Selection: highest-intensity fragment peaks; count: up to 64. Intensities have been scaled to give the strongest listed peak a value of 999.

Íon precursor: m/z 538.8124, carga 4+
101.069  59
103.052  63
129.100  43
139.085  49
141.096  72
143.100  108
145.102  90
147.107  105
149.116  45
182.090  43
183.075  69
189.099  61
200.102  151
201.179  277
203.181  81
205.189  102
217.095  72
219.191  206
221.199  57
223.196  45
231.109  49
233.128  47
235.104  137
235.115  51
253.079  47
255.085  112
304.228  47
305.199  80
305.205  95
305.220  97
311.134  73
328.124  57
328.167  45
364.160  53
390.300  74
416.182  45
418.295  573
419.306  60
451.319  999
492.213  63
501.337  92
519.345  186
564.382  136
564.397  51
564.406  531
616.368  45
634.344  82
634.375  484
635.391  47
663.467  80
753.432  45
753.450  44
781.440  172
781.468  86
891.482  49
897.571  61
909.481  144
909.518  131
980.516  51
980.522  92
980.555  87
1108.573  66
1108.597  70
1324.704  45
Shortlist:
1. [iTRAQ8plex]-LTN[Deamidated]FQAQFSFVIK[iTRAQ8plex] [firm, 99%]
Modified residues: an iTRAQ 8-plex tag on the N-terminus, deamidation on N3 and an iTRAQ 8-plex tag on K13 | Formula: C88[13C]14H158N22[15N]2O26 | Calculated mass: 2151.2190 Da | Error: +0.7 ppm | Bond coverage: 11 of 12 | Measured neutral mass: 2151.220 Da | Order not fixed by the main ion series: S9-F10
Fragment ions:
- y1, 451.32
- b1, 418.30
- y2, 564.41
- b3, 634.38
- b2, 519.35
- b4, 781.44
- int(QA), 200.10
- b5, 909.48
- b2-H2O, 501.34
- b6, 980.52
- y3, 663.47
- a1, 390.30
- b7, 1108.60
- y5, 897.57
- b5-H2O, 891.48
- b9-H2O, 1324.70
- b3-H2O, 616.37
- a4, 753.45

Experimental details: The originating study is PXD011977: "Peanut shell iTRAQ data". This sample is of Arachis hypogaea origin. Sample details: run type: fraction series; material: shell; extract: high-pH reversed-phase peptide fraction; itraq channels: mixed treatment conditions. Protease for the digest: trypsin. Mass spectrometer used: TripleTOF 5600.